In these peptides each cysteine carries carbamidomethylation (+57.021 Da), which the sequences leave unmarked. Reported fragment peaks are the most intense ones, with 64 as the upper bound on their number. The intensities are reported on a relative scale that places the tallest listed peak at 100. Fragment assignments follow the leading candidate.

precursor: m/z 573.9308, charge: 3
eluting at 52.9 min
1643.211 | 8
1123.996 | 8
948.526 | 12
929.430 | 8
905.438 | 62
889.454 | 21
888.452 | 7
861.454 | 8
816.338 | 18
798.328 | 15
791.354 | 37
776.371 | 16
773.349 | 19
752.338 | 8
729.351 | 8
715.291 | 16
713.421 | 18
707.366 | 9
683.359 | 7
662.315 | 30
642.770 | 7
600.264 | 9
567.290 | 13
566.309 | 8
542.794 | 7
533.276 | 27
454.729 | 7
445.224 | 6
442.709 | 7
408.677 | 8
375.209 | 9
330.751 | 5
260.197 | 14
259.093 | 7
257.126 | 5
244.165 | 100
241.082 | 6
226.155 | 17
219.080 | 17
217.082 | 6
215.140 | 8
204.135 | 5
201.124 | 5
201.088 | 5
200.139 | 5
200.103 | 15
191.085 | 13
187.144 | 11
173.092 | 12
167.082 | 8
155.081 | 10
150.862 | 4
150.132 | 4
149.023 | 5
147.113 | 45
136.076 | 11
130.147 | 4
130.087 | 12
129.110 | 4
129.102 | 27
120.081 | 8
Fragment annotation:
  147.113 y1
  244.165 y2
  375.209 y3
  533.276 y5
  662.315 y6
  791.354 y7
  600.264 b5
  715.291 b6
  816.338 b7
  408.677 b7 2+
  929.430 b8
  129.102 y1-H2O
  130.087 y1-NH3
  226.155 y2-H2O
  773.349 y7-H2O
  752.338 b7-CH4SO
  798.328 b7-H2O
  187.144 int. TI-CO
  191.085 int. M(+15.99)A-CO
  215.140 int. TI
  217.082 int. DT
  219.080 int. M(+15.99)A
  241.082 int. EE-H2O
  259.093 int. EE
Call: LMHM(+15.99)ADTIEEGTMPK
How sure: 55%
Lower-ranked matches: LM(+15.99)HMADTIEEGTMPK 40%
The doubt is over which residue is modified.
Protein: Guanine nucleotide-binding protein G(t) subunit alpha-1 (Gnat1, P20612)
Protein's organism: Mus musculus
Measured neutral mass: 1718.771 Da

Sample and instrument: Species: Mus musculus. Sample conditions: material: retina; genotype: wild type; health: healthy; time: postnatal day 38; setting: dark rearing to postnatal day 28, then cyclic light rearing for 9 days; sex: male. For digestion, trypsin was used. Instrument used: Q Exactive. Fragmentation used: HCD.